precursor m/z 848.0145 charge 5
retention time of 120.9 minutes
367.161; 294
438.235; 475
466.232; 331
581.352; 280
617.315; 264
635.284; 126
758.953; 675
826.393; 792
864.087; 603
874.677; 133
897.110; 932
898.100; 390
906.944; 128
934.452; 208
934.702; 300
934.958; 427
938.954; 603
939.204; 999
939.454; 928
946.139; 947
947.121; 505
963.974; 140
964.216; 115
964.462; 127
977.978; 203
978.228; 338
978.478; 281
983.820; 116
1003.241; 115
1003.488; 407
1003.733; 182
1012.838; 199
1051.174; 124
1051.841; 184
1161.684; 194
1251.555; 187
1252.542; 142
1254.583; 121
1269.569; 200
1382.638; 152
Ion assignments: 1382.638 [y12] | 826.393 [y22^3] | 864.087 [y23^3] | 897.110 [y24^3] | 946.139 [y25^3] | 983.820 [y26^3] | 1012.838 [y27^3] | 1051.174 [y28^3] | 367.161 [b4-H2O] | 466.232 [b5-H2O] | 1269.569 [b12-H2O] | 635.284 [b12-H2O^2] | 963.974 [b18-NH3^2]
Proposed peptide: EPTGVEENKTDSLFVLPSRDDATPVRDEPMDAESITFK, about even
Observed mass: 4235.036 Da

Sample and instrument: The sample was obtained from Homo sapiens. Sample conditions: strain: HEK293T; material: cells. Protease used: trypsin. Fragmentation used: HCD.